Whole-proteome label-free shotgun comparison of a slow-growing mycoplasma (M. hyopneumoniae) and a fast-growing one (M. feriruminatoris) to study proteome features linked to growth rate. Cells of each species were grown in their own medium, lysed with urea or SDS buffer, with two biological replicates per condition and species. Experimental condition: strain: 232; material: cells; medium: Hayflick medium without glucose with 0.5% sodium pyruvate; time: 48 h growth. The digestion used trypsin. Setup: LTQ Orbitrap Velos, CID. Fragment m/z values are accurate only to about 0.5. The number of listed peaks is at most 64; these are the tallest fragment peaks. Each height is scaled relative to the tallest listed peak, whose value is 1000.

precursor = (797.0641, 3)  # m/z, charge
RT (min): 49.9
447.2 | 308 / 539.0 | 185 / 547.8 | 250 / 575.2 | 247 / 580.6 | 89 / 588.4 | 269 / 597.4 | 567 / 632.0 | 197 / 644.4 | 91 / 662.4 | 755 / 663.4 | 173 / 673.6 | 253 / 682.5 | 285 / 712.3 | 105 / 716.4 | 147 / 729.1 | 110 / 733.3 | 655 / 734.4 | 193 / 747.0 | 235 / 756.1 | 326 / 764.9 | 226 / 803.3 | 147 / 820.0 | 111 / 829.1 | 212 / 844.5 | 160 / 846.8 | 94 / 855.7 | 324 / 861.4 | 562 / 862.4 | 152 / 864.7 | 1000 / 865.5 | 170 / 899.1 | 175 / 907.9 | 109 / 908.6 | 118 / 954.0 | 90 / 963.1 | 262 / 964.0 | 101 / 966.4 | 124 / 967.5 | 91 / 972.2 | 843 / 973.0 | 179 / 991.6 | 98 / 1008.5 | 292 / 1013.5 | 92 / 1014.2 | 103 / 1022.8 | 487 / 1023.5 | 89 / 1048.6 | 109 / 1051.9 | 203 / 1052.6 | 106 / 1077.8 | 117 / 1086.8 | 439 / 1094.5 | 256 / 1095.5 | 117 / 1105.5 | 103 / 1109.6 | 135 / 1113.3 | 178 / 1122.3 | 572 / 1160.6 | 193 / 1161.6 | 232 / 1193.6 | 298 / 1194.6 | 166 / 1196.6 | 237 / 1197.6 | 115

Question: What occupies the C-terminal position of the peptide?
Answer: Lysine, K.

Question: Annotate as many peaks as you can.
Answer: 864.7 b16++, 972.2 b18++, 662.4 y6+, 733.3 y7+, 1122.3 b21++, 597.4 b11++, 861.4 y8+, 1022.8 b19++, 1086.8 b20++, 855.7 b16-H2O++, 447.2 y4+, 1193.6 b11+, 1008.5 y9+, 588.4 b11-H2O++, 963.1 b18-H2O++, 1094.5 b10+, 547.8 b10++, 575.2 y5+, 1196.6 y11+, 764.9 b14++, 829.1 b15++, 632.0 b12-H2O++, 734.4 y7+ 13C, 899.1 b17-H2O++, 663.4 y6+ 13C, 1194.6 b11+ 13C, 844.5 y8-NH3+, 862.4 y8+ 13C, 803.3 b8+, 716.4 b7+, 1109.6 y10+, 966.4 b9+, 1095.5 b10+ 13C, 1197.6 y11+ 13C, 907.9 b17++, 712.3 y13++, 967.5 b9+ 13C

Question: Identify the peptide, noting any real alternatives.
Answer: RSLSASNSYQVSTFQASQTQAK
Chance of being right: 99%

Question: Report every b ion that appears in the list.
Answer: b7, b8, b9, b10, b11, b14, b15, b16, b17, b18, b19, b20 and b21.